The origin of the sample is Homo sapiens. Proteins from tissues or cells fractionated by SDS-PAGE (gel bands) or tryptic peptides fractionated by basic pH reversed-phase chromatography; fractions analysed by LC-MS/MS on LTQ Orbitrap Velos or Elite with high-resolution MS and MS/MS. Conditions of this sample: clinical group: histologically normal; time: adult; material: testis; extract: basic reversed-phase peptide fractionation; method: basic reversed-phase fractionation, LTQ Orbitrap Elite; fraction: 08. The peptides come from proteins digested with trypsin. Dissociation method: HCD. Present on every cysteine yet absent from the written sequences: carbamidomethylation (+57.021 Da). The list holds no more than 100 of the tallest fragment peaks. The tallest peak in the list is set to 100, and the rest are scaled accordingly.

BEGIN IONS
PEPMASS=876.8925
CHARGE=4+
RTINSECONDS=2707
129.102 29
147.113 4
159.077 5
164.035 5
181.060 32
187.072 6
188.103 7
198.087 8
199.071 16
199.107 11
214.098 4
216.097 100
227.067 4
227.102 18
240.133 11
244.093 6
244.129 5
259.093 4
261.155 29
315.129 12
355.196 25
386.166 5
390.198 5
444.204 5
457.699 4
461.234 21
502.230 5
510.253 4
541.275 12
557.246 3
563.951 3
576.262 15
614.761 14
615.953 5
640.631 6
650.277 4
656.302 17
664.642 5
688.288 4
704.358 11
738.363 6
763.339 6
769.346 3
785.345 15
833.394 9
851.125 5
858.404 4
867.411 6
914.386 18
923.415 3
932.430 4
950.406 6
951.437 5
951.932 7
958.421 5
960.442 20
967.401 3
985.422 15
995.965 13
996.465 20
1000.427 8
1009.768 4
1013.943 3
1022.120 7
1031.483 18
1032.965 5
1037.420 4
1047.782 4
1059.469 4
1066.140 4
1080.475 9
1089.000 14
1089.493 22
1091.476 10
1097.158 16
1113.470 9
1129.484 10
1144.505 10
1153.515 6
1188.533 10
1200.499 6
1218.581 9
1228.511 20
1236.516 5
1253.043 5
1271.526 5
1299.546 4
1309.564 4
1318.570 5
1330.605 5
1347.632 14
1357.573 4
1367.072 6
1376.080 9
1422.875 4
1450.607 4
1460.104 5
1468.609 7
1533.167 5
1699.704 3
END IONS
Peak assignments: 147.113 [y1] | 261.155 [y2] | 390.198 [y3] | 461.234 [y4] | 576.262 [y5] | 704.358 [y6] | 833.394 [y7] | 1218.581 [y10] | 1347.632 [y11] | 738.363 [y12^2] | 867.411 [y14^2] | 960.442 [y16^2] | 640.631 [y16^3] | 995.965 [y17^2] | 1031.483 [y18^2] | 1089.000 [y19^2] | 1188.533 [y21^2] | 1253.043 [y22^2] | 1097.158 [y28^3] | 216.097 [b2] | 1000.427 [b8] | 1129.484 [b9] | 1200.499 [b10] | 129.102 [y1-18] | 244.129 [y2-17] | 444.204 [y4-17] | 1330.605 [y11-17] | 858.404 [y14-18^2] | 923.415 [y15-17^2] | 951.437 [y16-18^2] | 951.932 [y16-17^2] | 1080.475 [y19-17^2] | 1144.505 [y20-17^2] | 198.087 [b2-18] | 199.071 [b2-17] | 188.103 [a2] | 159.077 [int(DA-28)] | 187.072 [int(DA)] | 199.107 [int(PE-28)] | 227.102 [int(PE)] | 244.093 [int(QD)] | 259.093 [int(EE)] | 315.129 [int(AQD)] | 355.196 [int(PEK)] | 386.166 [int(AQDA)] | 541.275 [int(PEKW)] | 656.302 [int(PEKWD)] | 785.345 [int(PEKWDE)] | 996.465 [y17^2 iso1] | 1089.493 [y19^2 iso1]
Top candidate: SQPEKWDEEAQDAAGEEEKEQEKEKDAENK (very strong)
Chemical formula: C144H222N40O62 | Calculated mass: 3503.5448 Da | Matched intensity: 67% | Bonds covered: 19 of 29 | Protein's organism: Homo sapiens | Precursor neutral mass: 3503.541 Da